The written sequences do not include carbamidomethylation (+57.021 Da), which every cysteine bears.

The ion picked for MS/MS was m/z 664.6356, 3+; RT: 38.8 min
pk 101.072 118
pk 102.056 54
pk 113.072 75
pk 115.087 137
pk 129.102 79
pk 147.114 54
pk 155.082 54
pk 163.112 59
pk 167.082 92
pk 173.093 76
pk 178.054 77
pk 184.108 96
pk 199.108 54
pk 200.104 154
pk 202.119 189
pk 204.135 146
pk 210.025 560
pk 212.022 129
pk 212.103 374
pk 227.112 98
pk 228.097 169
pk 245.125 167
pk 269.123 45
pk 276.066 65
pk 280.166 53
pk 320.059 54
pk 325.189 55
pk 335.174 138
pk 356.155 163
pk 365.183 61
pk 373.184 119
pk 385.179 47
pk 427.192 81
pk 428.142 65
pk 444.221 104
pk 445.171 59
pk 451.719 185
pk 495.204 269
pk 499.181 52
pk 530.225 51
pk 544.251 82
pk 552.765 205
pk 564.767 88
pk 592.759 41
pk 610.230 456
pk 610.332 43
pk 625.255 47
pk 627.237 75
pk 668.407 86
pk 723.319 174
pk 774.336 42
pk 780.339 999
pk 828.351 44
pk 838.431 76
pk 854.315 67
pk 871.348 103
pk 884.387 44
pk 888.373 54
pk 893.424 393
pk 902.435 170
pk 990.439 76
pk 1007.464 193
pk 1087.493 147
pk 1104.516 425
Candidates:
1. SR(+0.98)QASENNPNLGIDCMGK	fairly confident
Molecular formula: C78H130N26O31S2 | Calculated monoisotopic mass: 1990.8837 Da | Precursor error: +0.7 ppm | Intensity explained: 67% | Cleavages seen: 14 of 17 | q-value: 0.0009
Fragment matches:
101.072	imm. Q
102.056	imm. E
129.102	y1-H2O
147.114	y1
184.108	NP-CO internal
200.104	QA internal
204.135	y2
212.103	NP internal
227.112	b2-H2O
228.097	b2-NH3
245.125	b2
276.066	DC internal
325.189	PNL internal
335.174	y3
356.155	b3-NH3
373.184	b3
427.192	b4-NH3
444.221	b4
445.171	SENN internal
495.204	y4
544.251	y10-NH3++
552.765	y10++
610.230	y5
723.319	y6
774.336	b7
780.339	y7
871.348	b8-NH3
888.373	b8
893.424	y8
990.439	y9-NH3
1007.464	y9
1087.493	y10-NH3
1104.516	y10

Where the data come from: Protein digestion was performed with trypsin. The peptide ions were fragmented by HCD; the mass spectrometer was Q Exactive.